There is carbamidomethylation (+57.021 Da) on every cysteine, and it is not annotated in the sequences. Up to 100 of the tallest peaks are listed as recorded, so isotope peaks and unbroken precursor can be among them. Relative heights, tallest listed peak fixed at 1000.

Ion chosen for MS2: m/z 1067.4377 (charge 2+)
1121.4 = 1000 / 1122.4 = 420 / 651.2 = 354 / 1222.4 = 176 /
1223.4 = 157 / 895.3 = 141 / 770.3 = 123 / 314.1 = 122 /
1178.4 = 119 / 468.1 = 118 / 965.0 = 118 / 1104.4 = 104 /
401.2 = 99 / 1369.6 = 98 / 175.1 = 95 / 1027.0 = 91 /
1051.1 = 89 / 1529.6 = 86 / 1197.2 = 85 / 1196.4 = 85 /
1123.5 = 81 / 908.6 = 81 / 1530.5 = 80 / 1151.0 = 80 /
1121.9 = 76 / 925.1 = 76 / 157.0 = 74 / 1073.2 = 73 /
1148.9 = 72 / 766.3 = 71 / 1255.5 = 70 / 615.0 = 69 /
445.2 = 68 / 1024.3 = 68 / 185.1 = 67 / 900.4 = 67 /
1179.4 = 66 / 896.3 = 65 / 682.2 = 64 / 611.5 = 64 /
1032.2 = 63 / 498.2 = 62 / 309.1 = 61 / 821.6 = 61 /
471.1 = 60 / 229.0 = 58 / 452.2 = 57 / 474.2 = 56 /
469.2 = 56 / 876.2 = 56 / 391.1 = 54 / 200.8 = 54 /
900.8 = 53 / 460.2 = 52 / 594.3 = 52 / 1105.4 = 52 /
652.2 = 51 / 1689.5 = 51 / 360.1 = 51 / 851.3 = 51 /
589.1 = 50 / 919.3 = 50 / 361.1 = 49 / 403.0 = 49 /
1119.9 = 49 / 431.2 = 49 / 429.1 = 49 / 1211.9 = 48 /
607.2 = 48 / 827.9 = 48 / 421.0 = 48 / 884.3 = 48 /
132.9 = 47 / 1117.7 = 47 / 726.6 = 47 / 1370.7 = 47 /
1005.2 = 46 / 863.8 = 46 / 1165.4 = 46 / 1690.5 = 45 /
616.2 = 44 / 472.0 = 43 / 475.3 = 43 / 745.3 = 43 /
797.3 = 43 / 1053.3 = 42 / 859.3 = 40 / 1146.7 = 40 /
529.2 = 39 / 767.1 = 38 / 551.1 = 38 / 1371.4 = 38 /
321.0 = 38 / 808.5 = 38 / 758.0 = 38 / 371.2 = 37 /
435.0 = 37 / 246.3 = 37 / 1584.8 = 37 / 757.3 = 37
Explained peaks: {"175.1": "y1", "185.1": "b2", "229.0": "y2-NH3", "314.1": "b3", "360.1": "y3", "445.2": "b4", "594.3": "y5", "651.2": "y6", "652.2": "y6 M+1", "766.3": "y7", "767.1": "y7 M+1", "884.3": "a7", "895.3": "y8", "896.3": "y8 M+1", "1024.3": "y9", "1104.4": "y10-NH3", "1105.4": "y10-NH3 M+1", "1121.4": "y10", "1222.4": "y11", "1223.4": "y11 M+1", "1369.6": "y12", "1370.7": "y12 M+1", "1529.6": "y13", "1530.5": "y13 M+1", "1689.5": "y14", "1690.5": "y14 M+1"}
Hits:
1. LAEMCCFTPEEDGSFNAR [confident]
Modifications: only the fixed ones
Elemental formula: C88H132N24O32S3
Species: Trichodesmium erythraeum
Order not fixed by the main ion series: L1-A2, S14-F15, N16-A17

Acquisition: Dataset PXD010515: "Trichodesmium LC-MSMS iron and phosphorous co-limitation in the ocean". Sample: Trichodesmium erythraeum IMS101. The sample: strain: IMS101. Protease used: trypsin. Acquisition instrument: Orbitrap Fusion. Low-resolution MS/MS; allow 0.5 m/z on fragment masses.